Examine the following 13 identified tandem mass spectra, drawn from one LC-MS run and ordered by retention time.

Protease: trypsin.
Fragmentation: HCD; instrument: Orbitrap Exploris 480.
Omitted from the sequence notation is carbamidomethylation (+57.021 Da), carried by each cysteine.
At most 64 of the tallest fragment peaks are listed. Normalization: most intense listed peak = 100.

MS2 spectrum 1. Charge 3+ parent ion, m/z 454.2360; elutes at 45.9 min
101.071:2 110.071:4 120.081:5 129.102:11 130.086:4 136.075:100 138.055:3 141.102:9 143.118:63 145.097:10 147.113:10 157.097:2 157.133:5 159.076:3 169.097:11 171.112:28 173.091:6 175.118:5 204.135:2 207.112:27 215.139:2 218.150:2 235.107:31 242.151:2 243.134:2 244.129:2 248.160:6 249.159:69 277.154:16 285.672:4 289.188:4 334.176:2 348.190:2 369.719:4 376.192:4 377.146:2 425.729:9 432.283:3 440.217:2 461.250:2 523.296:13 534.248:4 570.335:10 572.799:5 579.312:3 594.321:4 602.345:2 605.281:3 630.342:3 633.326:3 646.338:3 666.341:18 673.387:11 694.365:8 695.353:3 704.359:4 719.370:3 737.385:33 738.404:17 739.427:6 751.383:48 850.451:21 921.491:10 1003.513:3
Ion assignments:
- 136.075: Imm-Y
- 249.159: a2
- 751.383: y8
- 235.107: int. YA
- 207.112: int. YA-28
- 850.451: y9
- 277.154: b2
- 523.296: y5
- 129.102: y1-18
- 145.097: y3^2
- 147.113: y1
- 921.491: y10
- 425.729: y9^2
- 694.365: y7
- 376.192: y8^2
- 130.086: y1-17
- 110.071: Imm-H
- 289.188: y3
- 157.097: int. VG
- 218.150: y2
- 461.250: y10^2
- 334.176: int. YAV
- 348.190: int. IYA
- 440.217: b3
First choice: YIYAVGGNPHAAK
Assignment confidence: very high, 99%
Lower-ranked matches: nothing close
Formula: C63H93N17O17
Theoretical neutral mass: 1359.6935 Da
Likely also present: GLASM[+15.9949]AITK (2+, m/z 454.25): b2 171.112, b3 242.151, y2 248.160, y4 432.283, y5 579.312, y7 737.385

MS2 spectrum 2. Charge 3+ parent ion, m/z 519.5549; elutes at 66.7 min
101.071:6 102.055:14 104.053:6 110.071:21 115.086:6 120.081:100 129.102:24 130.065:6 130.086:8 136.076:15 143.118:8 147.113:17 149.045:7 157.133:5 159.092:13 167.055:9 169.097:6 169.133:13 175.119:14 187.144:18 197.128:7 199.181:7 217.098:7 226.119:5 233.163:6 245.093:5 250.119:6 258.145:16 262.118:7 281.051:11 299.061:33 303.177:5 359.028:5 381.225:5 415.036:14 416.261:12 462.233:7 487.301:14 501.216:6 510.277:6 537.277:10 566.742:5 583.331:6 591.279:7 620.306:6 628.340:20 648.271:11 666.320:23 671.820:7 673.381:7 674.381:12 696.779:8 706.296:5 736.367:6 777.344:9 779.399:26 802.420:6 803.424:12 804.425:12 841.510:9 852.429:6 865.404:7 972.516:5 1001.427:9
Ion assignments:
- 120.081: Imm-F
- 129.102: y1-18
- 110.071: Imm-H
- 147.113: y1
- 258.145: y2-18
- 136.076: Imm-Y
- 102.055: Imm-E
- 159.092: Imm-W
- 648.271: y10^2
- 1001.427: y8
- 777.344: y6
- 696.779: b11-18^2
- 130.086: y1-17
- 462.233: y3
- 262.118: b2
- 501.216: y8^2
- 104.053: Imm-M
- 566.742: y9^2
- 245.093: b2-17
- 706.296: y5
First choice: FNYMSHAEDWEK
Assignment confidence: very high, 99%
Lower-ranked matches: nothing close
Formula: C70H93N17O22S
Theoretical neutral mass: 1555.6402 Da

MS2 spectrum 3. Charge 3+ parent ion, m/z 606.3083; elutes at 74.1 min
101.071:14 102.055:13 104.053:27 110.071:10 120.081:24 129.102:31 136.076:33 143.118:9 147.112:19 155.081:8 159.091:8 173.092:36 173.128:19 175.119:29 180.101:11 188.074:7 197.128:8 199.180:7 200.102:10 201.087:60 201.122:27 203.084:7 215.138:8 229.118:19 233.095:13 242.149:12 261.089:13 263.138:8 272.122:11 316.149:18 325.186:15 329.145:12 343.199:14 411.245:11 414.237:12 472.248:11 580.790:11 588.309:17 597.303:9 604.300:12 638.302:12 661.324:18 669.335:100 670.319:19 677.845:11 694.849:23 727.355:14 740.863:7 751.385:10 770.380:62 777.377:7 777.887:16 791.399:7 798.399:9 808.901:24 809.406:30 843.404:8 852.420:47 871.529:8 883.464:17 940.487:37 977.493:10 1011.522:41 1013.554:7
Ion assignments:
- 852.420: y14^2
- 136.076: Imm-Y
- 809.406: y13^2 iso1
- 175.119: y1
- 201.122: b2
- 808.901: y13^2
- 694.849: y11^2
- 173.128: a2
- 316.149: b3
- 102.055: Imm-E
- 638.302: y10^2
- 411.245: y3
- 580.790: y9^2
- 110.071: Imm-H
- 751.385: y12^2
- 843.404: y14-18^2
First choice: ISDILDSVYERDHVR
Assignment confidence: very high, 99%
Lower-ranked matches: nothing close
Formula: C78H125N23O27
Theoretical neutral mass: 1815.9115 Da

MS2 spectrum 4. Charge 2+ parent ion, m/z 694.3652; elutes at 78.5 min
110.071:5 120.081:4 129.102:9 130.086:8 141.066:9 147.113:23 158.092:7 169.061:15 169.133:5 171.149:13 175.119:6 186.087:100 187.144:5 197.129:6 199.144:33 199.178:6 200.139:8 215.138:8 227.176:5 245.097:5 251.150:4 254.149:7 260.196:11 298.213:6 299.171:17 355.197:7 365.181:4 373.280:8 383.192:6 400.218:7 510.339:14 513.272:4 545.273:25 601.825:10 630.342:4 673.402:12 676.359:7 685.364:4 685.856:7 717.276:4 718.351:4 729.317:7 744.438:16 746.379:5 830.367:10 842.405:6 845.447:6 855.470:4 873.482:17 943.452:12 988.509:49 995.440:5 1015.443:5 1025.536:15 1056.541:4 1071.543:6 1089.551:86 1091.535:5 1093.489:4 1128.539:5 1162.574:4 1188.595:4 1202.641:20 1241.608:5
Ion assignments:
- 186.087: b2
- 1089.551: y9
- 988.509: y8
- 147.113: y1
- 1202.641: y10
- 299.171: b3
- 873.482: y7
- 744.438: y6
- 169.061: b2-17
- 510.339: y4
- 673.402: y5
- 260.196: y2
- 601.825: y10^2
- 129.102: y1-18
- 373.280: y3
- 215.138: int. LT
- 130.086: y1-17
- 158.092: a2
- 685.856: p-17^2
- 400.218: b4
- 383.192: b4-17
- 199.178: int. LI-28
- 197.129: int. LT-18
- 1071.543: y9-18
- 1015.443: b9
- 1128.539: b10
- 110.071: Imm-H
- 187.144: int. LT-28
- 227.176: int. LI
- 1241.608: b11
- 685.364: p-18^2
- 251.150: int. HL
- 855.470: y7-18
First choice: ANLTDEAYHLIK
Assignment confidence: very high, 99%
Lower-ranked matches: nothing close
Formula: C62H98N16O20
Theoretical neutral mass: 1386.7143 Da

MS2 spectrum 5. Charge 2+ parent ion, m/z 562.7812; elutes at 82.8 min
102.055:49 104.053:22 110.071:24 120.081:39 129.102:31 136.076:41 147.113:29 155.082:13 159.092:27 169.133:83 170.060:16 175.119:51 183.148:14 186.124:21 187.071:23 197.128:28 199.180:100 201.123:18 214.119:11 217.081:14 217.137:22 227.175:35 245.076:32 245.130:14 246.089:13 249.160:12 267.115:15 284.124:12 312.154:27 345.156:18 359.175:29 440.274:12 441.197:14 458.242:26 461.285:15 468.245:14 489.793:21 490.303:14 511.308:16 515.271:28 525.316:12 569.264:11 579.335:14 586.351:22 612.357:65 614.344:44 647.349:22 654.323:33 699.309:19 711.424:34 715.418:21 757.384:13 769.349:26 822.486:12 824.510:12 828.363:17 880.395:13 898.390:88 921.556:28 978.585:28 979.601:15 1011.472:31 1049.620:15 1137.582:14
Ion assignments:
- 199.180: a2
- 898.390: y7
- 102.055: Imm-E
- 136.076: Imm-Y
- 227.175: b2
- 654.323: y5
- 129.102: y1-18
- 1011.472: y8
- 147.113: y1
- 159.092: Imm-W
- 769.349: y6
- 468.245: y4
First choice: LLEDWGYTK
Assignment confidence: high, 90%
Lower-ranked matches: nothing close
Formula: C53H77N11O16
Theoretical neutral mass: 1123.5550 Da
Likely also present: IMNVIGEPVDEAGPLVTAHKR (4+, m/z 562.31): y1 175.119, b2 245.130, b3 359.175, y3 440.274, b4 458.242, y4 511.308, y5 612.357, y6 711.424, y7 824.510, y8 921.556, y9 978.585, y10 1049.620

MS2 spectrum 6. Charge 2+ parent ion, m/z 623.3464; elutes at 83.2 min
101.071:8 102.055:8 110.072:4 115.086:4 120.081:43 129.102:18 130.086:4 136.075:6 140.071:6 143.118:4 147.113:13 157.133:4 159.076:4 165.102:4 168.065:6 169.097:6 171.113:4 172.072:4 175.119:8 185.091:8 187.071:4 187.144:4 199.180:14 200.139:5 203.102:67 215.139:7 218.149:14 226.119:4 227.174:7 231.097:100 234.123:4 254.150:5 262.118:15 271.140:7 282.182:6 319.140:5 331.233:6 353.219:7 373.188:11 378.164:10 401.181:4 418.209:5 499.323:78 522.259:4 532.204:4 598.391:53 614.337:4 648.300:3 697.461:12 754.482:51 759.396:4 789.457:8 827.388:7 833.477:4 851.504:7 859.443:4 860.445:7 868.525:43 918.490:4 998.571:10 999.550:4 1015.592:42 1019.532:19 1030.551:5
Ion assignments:
- 231.097: b2
- 499.323: y5
- 203.102: a2
- 598.391: y6
- 754.482: y8
- 120.081: Imm-F
- 868.525: y9
- 1015.592: y10
- 129.102: y1-18
- 262.118: int. FN
- 218.149: y2
- 147.113: y1
- 697.461: y7
- 998.571: y10-17
- 378.164: b3
- 102.055: Imm-E
- 271.140: int. NGV
- 827.388: b8-17
- 851.504: y9-17
- 353.219: int. GVVP
- 331.233: y3
- 282.182: int. PAI
- 169.097: int. PA
- 319.140: int. FNG
- 418.209: int. FNGV
- 200.139: y2-18
- 614.337: p-18^2
- 532.204: b5-17
- 172.072: int. NG
- 130.086: y1-17
- 234.123: int. FN-28
- 648.300: b6
First choice: TEFNGVVPAIAK
Assignment confidence: very high, 99%
Lower-ranked matches: nothing close
Formula: C57H92N14O17
Theoretical neutral mass: 1244.6765 Da

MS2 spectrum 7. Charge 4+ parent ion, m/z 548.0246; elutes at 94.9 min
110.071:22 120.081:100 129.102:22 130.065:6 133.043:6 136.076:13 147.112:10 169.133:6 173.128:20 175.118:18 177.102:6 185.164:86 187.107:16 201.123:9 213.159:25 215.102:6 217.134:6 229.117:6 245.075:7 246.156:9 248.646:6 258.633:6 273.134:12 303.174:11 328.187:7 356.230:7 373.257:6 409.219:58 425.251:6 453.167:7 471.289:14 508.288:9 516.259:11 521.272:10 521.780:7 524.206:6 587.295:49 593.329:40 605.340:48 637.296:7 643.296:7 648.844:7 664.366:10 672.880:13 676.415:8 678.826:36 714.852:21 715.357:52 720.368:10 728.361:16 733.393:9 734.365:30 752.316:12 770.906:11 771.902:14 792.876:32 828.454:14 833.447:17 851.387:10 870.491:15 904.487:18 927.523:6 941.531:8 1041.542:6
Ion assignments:
- 120.081: Imm-F
- 409.219: y3
- 587.295: b6
- 605.340: y5
- 678.826: b13^2
- 792.876: b15^2
- 734.365: b7
- 110.071: Imm-H
- 904.487: y8
- 175.118: y1
- 728.361: y13^2
- 187.107: int. VD-28
- 136.076: Imm-Y
- 303.174: y5^2
- 516.259: b5
- 521.272: y9^2
- 720.368: y6
- 201.123: int. LD-28
- 246.156: y2
- 508.288: y4
- 643.296: b12^2
- 356.230: b4
- 229.117: int. LD
- 258.633: b5^2
- 1041.542: y9
- 133.043: Imm-C(cam)
- 215.102: int. VD
First choice: KGGICAFVDAEHALDPVYAR
Assignment confidence: very high, 99%
Lower-ranked matches: nothing close
Formula: C97H149N27O29S
Theoretical neutral mass: 2188.0735 Da
Likely also present: VLDEPFAGHAVLFAR (3+, m/z 547.96): b2 213.159, b3 328.187, y6 676.415, y8 870.491, y9 941.531

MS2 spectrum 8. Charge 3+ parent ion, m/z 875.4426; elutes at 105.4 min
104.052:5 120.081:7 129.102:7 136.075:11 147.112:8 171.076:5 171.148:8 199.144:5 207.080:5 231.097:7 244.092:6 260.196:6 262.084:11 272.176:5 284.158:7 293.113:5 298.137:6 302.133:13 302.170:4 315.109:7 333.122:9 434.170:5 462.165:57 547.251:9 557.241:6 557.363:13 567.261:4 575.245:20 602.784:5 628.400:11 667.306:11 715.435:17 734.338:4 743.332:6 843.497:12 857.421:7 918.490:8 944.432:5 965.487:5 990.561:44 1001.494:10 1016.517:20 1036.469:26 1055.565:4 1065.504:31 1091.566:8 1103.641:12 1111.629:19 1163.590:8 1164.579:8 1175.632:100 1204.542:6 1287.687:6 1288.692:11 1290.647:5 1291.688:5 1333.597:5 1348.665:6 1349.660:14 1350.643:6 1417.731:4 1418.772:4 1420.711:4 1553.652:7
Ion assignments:
- 990.561: y9
- 1036.469: b9
- 715.435: y7
- 557.363: y5
- 843.497: y8
- 1103.641: y10
- 628.400: y6
- 667.306: b12^2
- 147.112: y1
- 120.081: Imm-F
- 284.158: int. STI-18
- 129.102: y1-18
- 298.137: int. PAE
- 244.092: b2
- 260.196: y2
- 1204.542: b11
- 1333.597: b12
- 602.784: b11^2
- 567.261: b10^2
- 302.170: int. STI
First choice: NEIEAHIDNPAESTIFQSAPTVLK
Assignment confidence: very high, 99%
Lower-ranked matches: nothing close
Formula: C115H182N30O40
Theoretical neutral mass: 2623.3130 Da

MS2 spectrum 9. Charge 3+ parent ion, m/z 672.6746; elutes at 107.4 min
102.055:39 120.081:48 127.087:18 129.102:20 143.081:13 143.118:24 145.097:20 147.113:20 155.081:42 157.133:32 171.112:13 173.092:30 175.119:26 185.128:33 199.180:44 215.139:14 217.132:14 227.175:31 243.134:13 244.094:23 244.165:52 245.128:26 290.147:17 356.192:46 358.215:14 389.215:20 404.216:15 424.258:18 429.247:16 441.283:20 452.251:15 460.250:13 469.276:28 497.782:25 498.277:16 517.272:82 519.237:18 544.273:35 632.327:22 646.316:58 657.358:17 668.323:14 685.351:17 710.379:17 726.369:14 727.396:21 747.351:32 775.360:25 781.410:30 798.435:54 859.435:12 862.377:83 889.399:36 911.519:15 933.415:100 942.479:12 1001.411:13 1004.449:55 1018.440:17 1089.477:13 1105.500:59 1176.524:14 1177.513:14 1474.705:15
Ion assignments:
- 933.415: y9
- 862.377: y8
- 1105.500: y11
- 1004.449: y10
- 798.435: b8
- 199.180: a2
- 102.055: Imm-E
- 747.351: y7
- 227.175: b2
- 781.410: b8-17
- 632.327: y6
- 727.396: b7
- 129.102: y1-18
- 145.097: y3^2
- 147.113: y1
- 519.237: y5
- 404.216: y4
- 452.251: b4-18
- 911.519: b9
First choice: ILNESGLAITAADDLDDAAK
Assignment confidence: very high, 99%
Lower-ranked matches: nothing close
Formula: C85H142N22O34
Theoretical neutral mass: 2015.0059 Da

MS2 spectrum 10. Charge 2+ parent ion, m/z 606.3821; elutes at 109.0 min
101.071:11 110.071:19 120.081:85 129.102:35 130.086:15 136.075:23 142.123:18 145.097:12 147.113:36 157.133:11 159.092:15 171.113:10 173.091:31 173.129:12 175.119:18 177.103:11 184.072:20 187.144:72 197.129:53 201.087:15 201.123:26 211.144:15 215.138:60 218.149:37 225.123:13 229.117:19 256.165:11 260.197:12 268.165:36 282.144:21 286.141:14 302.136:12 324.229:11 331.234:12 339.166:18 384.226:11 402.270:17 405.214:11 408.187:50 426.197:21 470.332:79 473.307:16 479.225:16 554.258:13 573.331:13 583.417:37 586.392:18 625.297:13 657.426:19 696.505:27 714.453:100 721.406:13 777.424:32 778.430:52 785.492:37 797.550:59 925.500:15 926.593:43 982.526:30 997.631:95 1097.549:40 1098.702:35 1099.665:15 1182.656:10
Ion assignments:
- 997.631: y9
- 470.332: y4
- 187.144: a2
- 215.138: b2
- 797.550: y7
- 197.129: b2-18
- 926.593: y8
- 583.417: y5
- 147.113: y1
- 268.165: b3-18
- 129.102: y1-18
- 696.505: y6
- 130.086: y1-17
- 260.197: y2
- 302.136: int. TAE
- 324.229: int. ILP
First choice: ITAETILPLIK
Assignment confidence: very high, 99%
Lower-ranked matches: nothing close
Formula: C57H102N12O16
Theoretical neutral mass: 1210.7537 Da

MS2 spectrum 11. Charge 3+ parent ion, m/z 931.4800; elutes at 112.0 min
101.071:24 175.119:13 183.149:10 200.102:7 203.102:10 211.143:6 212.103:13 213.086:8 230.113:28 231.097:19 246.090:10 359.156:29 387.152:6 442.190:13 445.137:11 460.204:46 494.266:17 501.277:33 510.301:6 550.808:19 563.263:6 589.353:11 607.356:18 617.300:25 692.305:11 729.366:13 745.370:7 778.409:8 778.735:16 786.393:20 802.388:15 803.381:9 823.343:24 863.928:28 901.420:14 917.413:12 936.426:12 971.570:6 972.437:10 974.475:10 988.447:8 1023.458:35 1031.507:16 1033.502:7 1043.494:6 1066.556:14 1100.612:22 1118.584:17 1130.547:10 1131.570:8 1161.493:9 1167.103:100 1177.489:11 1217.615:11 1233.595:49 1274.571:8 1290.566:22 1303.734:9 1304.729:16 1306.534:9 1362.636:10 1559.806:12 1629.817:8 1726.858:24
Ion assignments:
- 1167.103: y22^2
- 1233.595: y10
- 460.204: b4
- 1023.458: y8
- 359.156: b3
- 230.113: int. QT
- 863.928: y15^2
- 617.300: y10^2
- 1726.858: y15
- 823.343: y6
- 101.071: Imm-Q
- 231.097: b2
- 1118.584: y21^2
- 1066.556: b11
- 212.103: int. PGG
- 442.190: b4-18
- 175.119: y1
- 729.366: y12-18^2
- 1559.806: b16
- 936.426: y7
- 692.305: y5
- 1217.615: y23^2
- 1362.636: y11
- 203.102: a2
- 183.149: int. LP-28
- 213.086: b2-18
- 211.143: int. LP
- 563.263: y4
- 510.301: int. PGGGKL
First choice: TEQTPPGGGKLPPGIEPISIMEEMQR
Assignment confidence: high, 90%
Lower-ranked matches: nothing close
Formula: C120H198N32O40S2
Theoretical neutral mass: 2791.3885 Da
Likely also present: NM[+15.9949]ITGAAQMDGAILVCSAADGPMPQTR (3+, m/z 931.43): y4 501.277, y7 786.393, y8 901.420, y10 1043.494, b12 1177.489

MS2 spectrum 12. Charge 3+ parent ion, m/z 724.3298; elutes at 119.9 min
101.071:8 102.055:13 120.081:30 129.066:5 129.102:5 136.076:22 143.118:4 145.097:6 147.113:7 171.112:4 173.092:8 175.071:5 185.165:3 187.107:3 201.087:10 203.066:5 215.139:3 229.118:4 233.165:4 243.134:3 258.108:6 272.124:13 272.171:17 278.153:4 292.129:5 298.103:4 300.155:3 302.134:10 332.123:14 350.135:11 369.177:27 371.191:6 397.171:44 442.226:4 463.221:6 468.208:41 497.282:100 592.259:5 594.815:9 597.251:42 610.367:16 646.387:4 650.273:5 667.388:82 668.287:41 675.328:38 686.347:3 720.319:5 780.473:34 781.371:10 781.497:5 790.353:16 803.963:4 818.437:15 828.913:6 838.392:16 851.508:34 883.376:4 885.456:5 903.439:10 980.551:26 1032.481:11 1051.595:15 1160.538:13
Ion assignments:
- 675.328: y5
- 120.081: Imm-F
- 136.076: Imm-Y
- 790.353: y6
- 332.123: b3-18
- 1160.538: y10
- 102.055: Imm-E
- 350.135: b3
- 1032.481: y8
- 903.439: y7
- 101.071: Imm-Q
- 147.113: y1
- 258.108: int. GAE
- 371.191: int. LEQ
- 463.221: b4
- 129.102: y1-18
- 720.319: b6
- 175.071: a2
- 592.259: b5
- 203.066: b2
- 278.153: y2
- 883.376: b7
First choice: DSFLEQYQGAELDPNWMK
Assignment confidence: very high, 99%
Lower-ranked matches: nothing close
Formula: C97H139N23O32S
Theoretical neutral mass: 2169.9677 Da

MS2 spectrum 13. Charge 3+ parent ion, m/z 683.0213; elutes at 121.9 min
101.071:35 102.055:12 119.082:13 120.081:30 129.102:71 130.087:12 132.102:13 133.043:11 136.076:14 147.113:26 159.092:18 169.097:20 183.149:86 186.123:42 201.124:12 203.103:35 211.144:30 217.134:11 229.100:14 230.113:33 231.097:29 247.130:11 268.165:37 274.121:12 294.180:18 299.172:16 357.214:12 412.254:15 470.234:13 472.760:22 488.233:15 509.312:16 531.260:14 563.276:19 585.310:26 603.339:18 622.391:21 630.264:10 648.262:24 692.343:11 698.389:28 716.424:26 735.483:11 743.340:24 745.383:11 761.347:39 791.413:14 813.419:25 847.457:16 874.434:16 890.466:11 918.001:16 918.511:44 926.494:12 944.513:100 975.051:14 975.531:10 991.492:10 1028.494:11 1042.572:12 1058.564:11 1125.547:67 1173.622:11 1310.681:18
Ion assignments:
- 944.513: y8
- 761.347: b7
- 101.071: Imm-Q
- 203.103: a2
- 231.097: b2
- 698.389: int. PMIDKL
- 716.424: y6
- 585.310: int. PMIDK
- 648.262: b6
- 743.340: b7-18
- 472.760: y8^2
- 603.339: y5
- 874.434: b8
- 847.457: y7
- 488.233: b5
- 470.234: b5-18
- 132.102: y1
- 926.494: y8-18
- 102.055: Imm-E
- 357.214: int. IDK
- 247.130: y2
- 133.043: Imm-C(cam)
- 1173.622: y10
- 630.264: b6-18
First choice: TESGICLITQPMIDKLDI
Assignment confidence: very high, 99%
Lower-ranked matches: nothing close
Formula: C88H151N21O30S2
Theoretical neutral mass: 2046.0377 Da
Likely also present: VLMQDFTGVPAVVDLAAM[+15.9949]R (3+, m/z 683.69): y6 692.343, y7 791.413, b9 991.492, y10 1058.564